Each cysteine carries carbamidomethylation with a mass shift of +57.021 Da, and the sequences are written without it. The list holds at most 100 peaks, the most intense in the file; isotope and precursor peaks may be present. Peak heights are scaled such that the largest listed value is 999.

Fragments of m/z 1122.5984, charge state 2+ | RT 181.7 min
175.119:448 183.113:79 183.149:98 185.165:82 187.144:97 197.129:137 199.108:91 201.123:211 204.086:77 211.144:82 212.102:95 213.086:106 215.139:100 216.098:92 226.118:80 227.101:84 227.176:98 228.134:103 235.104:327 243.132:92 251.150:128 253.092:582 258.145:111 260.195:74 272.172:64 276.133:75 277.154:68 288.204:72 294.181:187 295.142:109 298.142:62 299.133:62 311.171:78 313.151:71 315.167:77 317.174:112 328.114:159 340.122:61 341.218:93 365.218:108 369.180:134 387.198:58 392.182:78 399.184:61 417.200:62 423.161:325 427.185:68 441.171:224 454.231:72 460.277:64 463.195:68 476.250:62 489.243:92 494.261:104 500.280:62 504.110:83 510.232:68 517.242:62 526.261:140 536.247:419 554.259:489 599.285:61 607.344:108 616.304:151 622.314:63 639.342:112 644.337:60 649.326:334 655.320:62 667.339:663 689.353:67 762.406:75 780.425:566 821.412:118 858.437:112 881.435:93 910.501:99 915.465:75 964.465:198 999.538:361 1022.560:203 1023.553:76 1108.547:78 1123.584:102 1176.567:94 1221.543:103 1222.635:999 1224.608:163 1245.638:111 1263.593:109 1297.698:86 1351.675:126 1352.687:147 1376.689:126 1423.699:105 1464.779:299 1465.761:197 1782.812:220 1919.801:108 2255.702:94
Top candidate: HDSTILLIEPNTGFVLEAFK (firm)
Mods: none | Theoretical neutral mass: 2243.1838 Da | Precursor error: -0.7 ppm | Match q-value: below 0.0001 | Precursor neutral mass: 2243.182 Da
Annotation:
  1222.635 y11
  667.339 b6
  253.092 b2
  780.425 b7
  554.259 b5
  536.247 b5-H2O
  649.326 b6-H2O
  423.161 b4-H2O
  1464.779 y13
  441.171 b4
  1022.560 b9
  294.181 y2
  616.304 internal PNTGFV
  1352.687 y12 iso1
  526.261 a5
  197.129 internal TI-H2O
  1351.675 y12
  639.342 a6
  295.142 internal PNT-H2O
  365.218 y3
  607.344 y5
  494.261 y4
  215.139 internal TI
  910.501 y8
  227.176 internal IL
  187.144 internal TI-CO
  212.102 internal PN
  216.098 internal NT
  243.132 internal IE
  199.108 internal EP-CO
  227.101 internal EP
  762.406 b7-H2O
  454.231 internal IEPN
  313.151 internal PNT
  277.154 y2-NH3
  417.200 internal DSTI
  517.242 internal PNTGF
  476.250 y4-H2O
  340.122 b3

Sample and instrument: The sample under study is from Schistosoma mansoni. Sample details: material: male head; time: adult, 45 days after mouse infection; sex: male. Enzyme used for proteolysis: trypsin.